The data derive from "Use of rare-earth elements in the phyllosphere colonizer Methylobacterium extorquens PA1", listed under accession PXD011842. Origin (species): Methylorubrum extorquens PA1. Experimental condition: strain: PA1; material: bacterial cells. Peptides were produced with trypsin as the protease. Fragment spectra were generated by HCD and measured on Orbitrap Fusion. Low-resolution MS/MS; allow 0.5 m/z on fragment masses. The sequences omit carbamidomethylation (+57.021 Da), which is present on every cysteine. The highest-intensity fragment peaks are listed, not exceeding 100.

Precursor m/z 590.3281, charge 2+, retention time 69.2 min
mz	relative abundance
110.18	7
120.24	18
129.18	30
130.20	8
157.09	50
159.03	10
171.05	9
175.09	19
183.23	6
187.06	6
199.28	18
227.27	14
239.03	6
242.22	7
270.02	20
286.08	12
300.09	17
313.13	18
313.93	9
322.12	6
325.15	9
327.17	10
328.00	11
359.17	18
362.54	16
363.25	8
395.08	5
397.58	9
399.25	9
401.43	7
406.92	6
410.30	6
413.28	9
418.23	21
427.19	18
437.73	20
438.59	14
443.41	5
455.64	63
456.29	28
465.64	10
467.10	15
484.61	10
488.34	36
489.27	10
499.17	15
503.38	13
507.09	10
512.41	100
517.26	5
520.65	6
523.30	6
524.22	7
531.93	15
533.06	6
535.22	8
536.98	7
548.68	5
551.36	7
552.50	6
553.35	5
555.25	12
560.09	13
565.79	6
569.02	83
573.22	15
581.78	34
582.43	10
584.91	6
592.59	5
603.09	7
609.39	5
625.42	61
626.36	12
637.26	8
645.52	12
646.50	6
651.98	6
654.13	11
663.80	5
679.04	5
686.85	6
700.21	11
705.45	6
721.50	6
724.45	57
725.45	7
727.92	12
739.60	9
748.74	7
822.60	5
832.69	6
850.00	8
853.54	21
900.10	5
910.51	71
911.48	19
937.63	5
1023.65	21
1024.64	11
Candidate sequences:
1. [Carbamyl]-LLGEVHEAIR - fairly confident
Explained intensity: 47% | Organism: Methylorubrum extorquens | Neutral mass: 1178.642 Da | Residues whose order the peaks leave open: A8-I9
Fragment annotation:
H immonium: 110.18
a1+: 129.18
b1+: 157.09
y1+: 175.09
a2+: 242.22
b3+: 327.17
y3+: 359.17
y8++: 455.64
b4+: 456.29
y4+: 488.34
y4+ isotope: 489.27
y9++: 512.41
b5+: 555.25
precursor-H2O++: 581.78
y5+: 625.42
y5+ isotope: 626.36
y6+: 724.45
y6+ isotope: 725.45
y7+: 853.54
y8+: 910.51
y8+ isotope: 911.48
y9+: 1023.65
y9+ isotope: 1024.64